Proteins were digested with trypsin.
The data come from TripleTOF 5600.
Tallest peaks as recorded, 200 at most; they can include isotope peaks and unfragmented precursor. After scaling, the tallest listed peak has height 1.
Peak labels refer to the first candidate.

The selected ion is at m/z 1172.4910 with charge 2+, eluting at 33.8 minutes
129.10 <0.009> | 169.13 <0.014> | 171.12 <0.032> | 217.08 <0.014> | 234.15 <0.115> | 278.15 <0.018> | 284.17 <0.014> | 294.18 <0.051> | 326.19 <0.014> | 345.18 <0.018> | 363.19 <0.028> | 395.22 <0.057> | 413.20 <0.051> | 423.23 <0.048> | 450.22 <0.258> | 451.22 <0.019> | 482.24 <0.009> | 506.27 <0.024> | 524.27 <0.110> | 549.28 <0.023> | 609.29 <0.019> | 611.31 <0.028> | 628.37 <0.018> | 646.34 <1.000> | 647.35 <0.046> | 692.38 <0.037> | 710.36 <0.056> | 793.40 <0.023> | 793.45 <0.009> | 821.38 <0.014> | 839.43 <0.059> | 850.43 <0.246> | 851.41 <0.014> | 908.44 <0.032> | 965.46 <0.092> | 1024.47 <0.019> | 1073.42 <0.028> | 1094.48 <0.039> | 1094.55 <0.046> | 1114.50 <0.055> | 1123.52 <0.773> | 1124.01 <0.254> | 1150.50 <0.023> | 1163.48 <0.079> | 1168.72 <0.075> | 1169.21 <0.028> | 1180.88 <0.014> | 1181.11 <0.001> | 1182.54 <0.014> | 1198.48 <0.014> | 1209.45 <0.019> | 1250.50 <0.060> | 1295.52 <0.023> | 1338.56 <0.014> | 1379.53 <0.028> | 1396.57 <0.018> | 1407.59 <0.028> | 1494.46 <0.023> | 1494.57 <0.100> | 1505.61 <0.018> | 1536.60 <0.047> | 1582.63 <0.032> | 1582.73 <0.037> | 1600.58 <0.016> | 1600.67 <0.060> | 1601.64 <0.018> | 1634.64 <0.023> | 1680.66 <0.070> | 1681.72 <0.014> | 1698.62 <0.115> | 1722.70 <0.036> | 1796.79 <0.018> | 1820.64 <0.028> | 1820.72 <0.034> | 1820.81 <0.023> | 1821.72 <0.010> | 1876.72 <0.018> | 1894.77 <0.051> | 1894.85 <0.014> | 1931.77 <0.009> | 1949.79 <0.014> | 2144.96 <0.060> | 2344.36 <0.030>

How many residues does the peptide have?
It contains 21 residues.

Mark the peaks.
129.10 (y1-H2O) | 217.08 (int ES) | 234.15 (y2) | 278.15 (b3-H2O) | 294.18 (int PPV) | 345.18 (y3-H2O) | 363.19 (y3) | 413.20 (int PVES) | 450.22 (y4) | 524.27 (b5) | 549.28 (y5) | 611.31 (b6) | 646.34 (y6) | 793.40 (y7) | 839.43 (b8) | 850.43 (y8) | 908.44 (b9-H3PO4) | 965.46 (y9) | 1024.47 (y19-H3PO4^2) | 1073.42 (y19^2) | 1094.48 (y10) | 1123.52 (precursor-H3PO4^2) | 1124.01 (precursor-H3PO4^2 isotope) | 1163.48 (precursor-H2O^2) | 1250.50 (b11) | 1338.56 (y12) | 1379.53 (b12) | 1396.57 (b13-H3PO4) | 1407.59 (y13-H3PO4) | 1494.57 (b13) | 1536.60 (y14-H3PO4) | 1600.67 (b15-H3PO4) | 1634.64 (y14) | 1680.66 (b15-H2O) | 1698.62 (b15) | 1722.70 (y16-H3PO4) | 1796.79 (b17-H3PO4) | 1820.72 (y16) | 1821.72 (y16 isotope) | 1876.72 (b17-H2O) | 1894.77 (b17) | 1931.77 (y17-H2O) | 1949.79 (y17) | 2144.96 (y20-H3PO4)

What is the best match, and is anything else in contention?
TPPVESVES[Phospho]EDEDGFPVSESK
Probability: 0.99

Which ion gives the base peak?
m/z 646.34 is due to y6, that is, the last 6 residues (PVSESK), charge 1+.

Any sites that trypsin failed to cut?
None.

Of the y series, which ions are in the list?
y2, y3, y4, y5, y6, y7, y8, y9, y10, y12, y14, y16, y17 and y19.

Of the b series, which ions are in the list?
b5, b6, b8, b11, b12, b13, b15 and b17.